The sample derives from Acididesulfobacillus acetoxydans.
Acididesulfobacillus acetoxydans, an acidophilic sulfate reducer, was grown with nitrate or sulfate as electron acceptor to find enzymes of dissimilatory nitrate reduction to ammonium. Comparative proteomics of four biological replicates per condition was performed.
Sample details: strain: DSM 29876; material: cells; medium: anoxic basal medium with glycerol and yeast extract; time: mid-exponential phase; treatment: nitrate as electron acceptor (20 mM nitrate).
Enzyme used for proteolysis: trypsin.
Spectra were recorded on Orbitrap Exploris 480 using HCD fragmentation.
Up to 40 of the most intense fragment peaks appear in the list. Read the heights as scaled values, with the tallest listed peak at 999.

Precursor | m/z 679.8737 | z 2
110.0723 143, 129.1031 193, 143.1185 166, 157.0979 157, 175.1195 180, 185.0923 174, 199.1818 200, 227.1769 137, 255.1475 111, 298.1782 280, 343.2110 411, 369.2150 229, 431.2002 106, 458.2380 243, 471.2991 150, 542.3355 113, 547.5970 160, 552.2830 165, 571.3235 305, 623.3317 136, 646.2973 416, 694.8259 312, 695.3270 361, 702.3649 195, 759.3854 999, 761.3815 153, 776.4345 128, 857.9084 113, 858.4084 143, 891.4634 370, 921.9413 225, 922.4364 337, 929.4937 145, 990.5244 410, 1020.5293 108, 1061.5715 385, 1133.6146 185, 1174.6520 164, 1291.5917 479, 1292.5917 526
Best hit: SPLAVDAYAGPGLK - secure
PTMs: none; Calculated monoisotopic mass: 1357.7242 Da; Error: +6.4 ppm; Bond coverage: 7 of 13; From protein: Carbon monoxide dehydrogenase (DEACI_1305, A0A8S0WZ83); Protein positions: 509-522; Taxon: Acididesulfobacillus acetoxydans; Peptide ends: one end was not made by the enzyme; Stretches of unproven order: S1-P2, A7-Y8, G10-K14
Ion assignments:
990.52	y10
1061.57	y11
891.46	y9
298.18	b3
369.22	b4
129.10	y1-H2O
185.09	b2
1174.65	y12
157.10	a2
471.30	y5
776.43	y8
542.34	y6